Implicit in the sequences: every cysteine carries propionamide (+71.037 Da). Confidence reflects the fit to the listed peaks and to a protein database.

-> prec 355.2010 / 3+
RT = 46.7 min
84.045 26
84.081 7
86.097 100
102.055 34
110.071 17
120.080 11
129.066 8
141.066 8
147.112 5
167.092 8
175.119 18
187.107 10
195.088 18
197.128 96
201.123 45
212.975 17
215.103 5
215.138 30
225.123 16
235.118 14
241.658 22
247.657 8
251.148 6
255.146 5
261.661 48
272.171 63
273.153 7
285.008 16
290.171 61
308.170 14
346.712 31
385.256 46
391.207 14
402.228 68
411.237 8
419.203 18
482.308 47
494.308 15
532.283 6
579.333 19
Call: ELELGHLPR
Est. probability: 0.99
PTMs: none; Calculated mass: 1062.5822 Da; Share of listed intensity explained: 63%; Bonds covered: 7 of 8; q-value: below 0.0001; From protein: Ras-interacting protein 1 (RASIP1, E1BDB1); Protein's organism: Bos taurus; Stretches of unproven order: E1-L2
What each peak is:
imm(E-H2O): 84.05
imm(L/I): 86.10
a1: 102.06
imm(H): 110.07
int GH-CO: 167.09
y1: 175.12
int GH: 195.09
a2: 215.14
b2-H2O: 225.12
int HL: 251.15
y2-NH3: 255.15
y4++: 261.66
y2: 272.17
y5++: 290.17
int LGH: 308.17
y6++: 346.71
y3: 385.26
y7-H2O++: 402.23
y7++: 411.24
y5: 579.33

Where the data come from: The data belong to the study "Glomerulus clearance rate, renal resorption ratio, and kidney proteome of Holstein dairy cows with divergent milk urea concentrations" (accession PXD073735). Sample source (organism): Bos taurus. Kidney cortex and medulla powder was lysed, separated by SDS-PAGE, and each lane cut into 10 slices for in-gel trypsin digestion. Peptides were run on EASY-nLC 1200 C18 nanoLC with a Q Exactive HF Orbitrap; slice data merged per animal. Recorded for this sample: strain: German Holstein; material: kidney cortex and medulla; medium: total mixed ration, 15% crude protein. Digested with trypsin. The instrument was Q Exactive HF.